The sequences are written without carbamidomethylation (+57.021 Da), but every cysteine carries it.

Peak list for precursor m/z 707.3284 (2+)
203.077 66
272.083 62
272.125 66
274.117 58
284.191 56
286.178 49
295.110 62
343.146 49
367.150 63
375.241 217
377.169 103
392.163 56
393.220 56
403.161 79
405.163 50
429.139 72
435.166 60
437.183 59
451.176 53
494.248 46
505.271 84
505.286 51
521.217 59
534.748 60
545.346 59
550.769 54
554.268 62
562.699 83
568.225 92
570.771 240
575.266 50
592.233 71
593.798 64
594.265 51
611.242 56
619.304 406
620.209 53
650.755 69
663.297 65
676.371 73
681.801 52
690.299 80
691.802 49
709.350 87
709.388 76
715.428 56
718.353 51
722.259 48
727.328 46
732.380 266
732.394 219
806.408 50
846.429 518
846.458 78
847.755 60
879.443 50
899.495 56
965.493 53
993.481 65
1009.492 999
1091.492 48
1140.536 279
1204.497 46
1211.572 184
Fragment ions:
619.304  y5
732.394  y6
846.429  y7
1009.492  y8
1140.536  y9
570.771  y9(2+)
1211.572  y10
405.163  b4
568.225  b5
663.297  y11-NH3(2+)
377.169  a4
295.110  int. MY
Assignment: AMAMYNLDESIR
ID confidence: 99%
Modifications: none
Elemental formula: C59H96N16O20S2
Theoretical neutral mass: 1412.6428 Da
Precursor mass error: -0.4 ppm
Backbone bonds with an ion: 6 of 11
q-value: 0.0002
Taxon: Caulobacter vibrioides
Neutral mass: 1412.642 Da
Order not shown by the fragments: A1-M2, D8-R12

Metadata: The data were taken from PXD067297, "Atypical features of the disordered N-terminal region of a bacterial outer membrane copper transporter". The sample was prepared from Caulobacter vibrioides NA1000. Sample details: strain: NA1000; medium: PYE. Proteolytic enzyme: trypsin. Instrument = timsTOF Pro.